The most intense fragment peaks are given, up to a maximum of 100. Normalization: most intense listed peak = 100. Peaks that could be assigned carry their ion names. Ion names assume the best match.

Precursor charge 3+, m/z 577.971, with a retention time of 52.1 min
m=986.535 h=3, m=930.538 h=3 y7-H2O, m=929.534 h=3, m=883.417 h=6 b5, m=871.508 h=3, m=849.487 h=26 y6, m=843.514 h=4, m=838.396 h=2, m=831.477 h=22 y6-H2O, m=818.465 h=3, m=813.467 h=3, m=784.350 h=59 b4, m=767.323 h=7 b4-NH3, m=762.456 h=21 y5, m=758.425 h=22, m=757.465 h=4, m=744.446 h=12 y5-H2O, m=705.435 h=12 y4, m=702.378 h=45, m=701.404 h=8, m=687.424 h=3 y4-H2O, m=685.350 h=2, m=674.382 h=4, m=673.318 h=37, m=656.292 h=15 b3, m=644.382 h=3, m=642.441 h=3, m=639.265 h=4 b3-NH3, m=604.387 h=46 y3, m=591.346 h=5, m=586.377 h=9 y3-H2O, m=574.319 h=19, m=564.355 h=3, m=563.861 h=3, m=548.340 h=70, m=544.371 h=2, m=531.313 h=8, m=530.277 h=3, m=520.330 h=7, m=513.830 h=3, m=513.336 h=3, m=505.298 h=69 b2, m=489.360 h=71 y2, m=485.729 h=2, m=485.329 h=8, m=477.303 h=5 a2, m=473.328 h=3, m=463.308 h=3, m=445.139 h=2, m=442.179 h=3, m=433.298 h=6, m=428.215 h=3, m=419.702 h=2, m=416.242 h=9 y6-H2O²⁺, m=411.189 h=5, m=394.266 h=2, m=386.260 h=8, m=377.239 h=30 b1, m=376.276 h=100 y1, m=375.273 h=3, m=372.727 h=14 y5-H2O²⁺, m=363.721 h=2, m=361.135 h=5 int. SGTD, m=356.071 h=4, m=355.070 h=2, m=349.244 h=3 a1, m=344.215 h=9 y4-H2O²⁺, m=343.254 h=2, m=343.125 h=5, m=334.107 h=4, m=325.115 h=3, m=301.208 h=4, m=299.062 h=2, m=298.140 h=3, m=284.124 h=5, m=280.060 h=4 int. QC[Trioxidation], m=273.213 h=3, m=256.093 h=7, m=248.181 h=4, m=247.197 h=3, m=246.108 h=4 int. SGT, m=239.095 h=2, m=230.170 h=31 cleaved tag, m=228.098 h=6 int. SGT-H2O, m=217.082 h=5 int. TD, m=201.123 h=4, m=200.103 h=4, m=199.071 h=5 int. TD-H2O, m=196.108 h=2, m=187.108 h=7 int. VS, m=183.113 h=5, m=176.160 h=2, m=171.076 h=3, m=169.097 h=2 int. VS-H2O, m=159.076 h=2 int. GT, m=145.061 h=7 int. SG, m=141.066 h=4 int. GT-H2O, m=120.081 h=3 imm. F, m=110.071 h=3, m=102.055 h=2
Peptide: [TMT6plex]-FQC[Trioxidation]QVSGTDLK[TMT6plex]
P(correct): 90%
Close rivals: none close
Mods: a TMT 6/10/11-plex tag on the N-terminus, trioxidation on C3 and a TMT 6/10/11-plex tag on K11 | Calculated mass: 1730.8915 Da | Bond coverage: 10 of 10 | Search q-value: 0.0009 | Protein's organism: Mus musculus | Neutral mass: 1730.891 Da | Residues the ladder does not order: none

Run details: Sample species: Mus musculus. The enzyme used for digestion was trypsin. Recorded on Orbitrap Fusion Lumos.